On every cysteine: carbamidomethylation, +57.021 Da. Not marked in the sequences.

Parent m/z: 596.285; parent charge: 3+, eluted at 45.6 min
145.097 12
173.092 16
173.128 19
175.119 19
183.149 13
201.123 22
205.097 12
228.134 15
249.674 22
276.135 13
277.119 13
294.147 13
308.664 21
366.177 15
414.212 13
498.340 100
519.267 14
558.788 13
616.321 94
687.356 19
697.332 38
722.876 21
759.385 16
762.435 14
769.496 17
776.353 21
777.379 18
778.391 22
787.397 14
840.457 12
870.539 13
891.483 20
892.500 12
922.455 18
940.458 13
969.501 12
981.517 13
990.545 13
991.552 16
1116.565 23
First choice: YHLYISYACPWASR, 0.99
Matched intensity: 28%; Cleavages seen: 6 of 13; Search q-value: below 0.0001; Precursor neutral mass: 1785.833 Da; Stretches of unproven order: Y1-L3, Y4-Y7, W11-S13
Matched peaks:
616.321  y5
776.353  y6
308.664  y5++
175.119  y1
922.455  b7-H2O
759.385  b6-H2O
519.267  y4
414.212  b3
940.458  b7

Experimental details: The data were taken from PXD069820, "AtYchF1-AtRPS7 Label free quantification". Sample: Arabidopsis thaliana. Label-free proteomics of Arabidopsis seedlings overexpressing AtYchF1 or AtRPS7 in their respective knockdown mutant backgrounds. Lines expressing interaction-deficient mutant forms are included to assess the functional significance of the YchF1–RPS7 interaction, with Columbia wild type as a control. Sample details: material: whole seedlings; time: 11 days old. Digestion: trypsin. Acquired on Orbitrap Fusion Lumos with HCD.